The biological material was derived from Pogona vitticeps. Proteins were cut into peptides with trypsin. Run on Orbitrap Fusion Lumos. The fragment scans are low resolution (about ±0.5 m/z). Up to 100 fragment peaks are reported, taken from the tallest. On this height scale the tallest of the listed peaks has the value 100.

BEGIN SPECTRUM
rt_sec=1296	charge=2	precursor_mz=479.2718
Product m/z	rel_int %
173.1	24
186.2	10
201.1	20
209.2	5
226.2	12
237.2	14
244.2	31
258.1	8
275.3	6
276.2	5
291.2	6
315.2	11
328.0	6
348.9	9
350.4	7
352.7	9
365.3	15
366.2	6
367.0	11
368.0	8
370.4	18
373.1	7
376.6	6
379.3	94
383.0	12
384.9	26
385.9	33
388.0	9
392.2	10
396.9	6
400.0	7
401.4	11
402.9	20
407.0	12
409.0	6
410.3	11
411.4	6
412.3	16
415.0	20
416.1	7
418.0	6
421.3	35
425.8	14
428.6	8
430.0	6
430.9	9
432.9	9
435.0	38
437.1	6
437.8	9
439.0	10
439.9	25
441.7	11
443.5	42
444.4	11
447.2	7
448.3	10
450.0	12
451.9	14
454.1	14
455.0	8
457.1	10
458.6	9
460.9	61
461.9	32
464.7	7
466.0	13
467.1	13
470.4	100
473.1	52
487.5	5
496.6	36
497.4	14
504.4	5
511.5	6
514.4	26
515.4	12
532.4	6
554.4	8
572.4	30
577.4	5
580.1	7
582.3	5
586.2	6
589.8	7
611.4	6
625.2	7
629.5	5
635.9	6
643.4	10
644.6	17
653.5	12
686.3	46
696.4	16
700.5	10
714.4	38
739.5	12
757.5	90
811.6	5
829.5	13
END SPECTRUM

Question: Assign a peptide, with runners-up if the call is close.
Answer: AEGKEKAPK
Est. probability: 99%

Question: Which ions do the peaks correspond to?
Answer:
* 173.1 = a(2)
* 201.1 = b(2)
* 244.2 = y(2)
* 258.1 = b(3)
* 315.2 = y(3)
* 379.3 = y(7)^2
* 470.4 = prec-18^2
* 554.4 = y(5)-18
* 572.4 = y(5)
* 643.4 = b(6)
* 696.4 = b(7)-18
* 700.5 = y(6)
* 714.4 = b(7)
* 739.5 = y(7)-18
* 757.5 = y(7)
* 811.6 = b(8)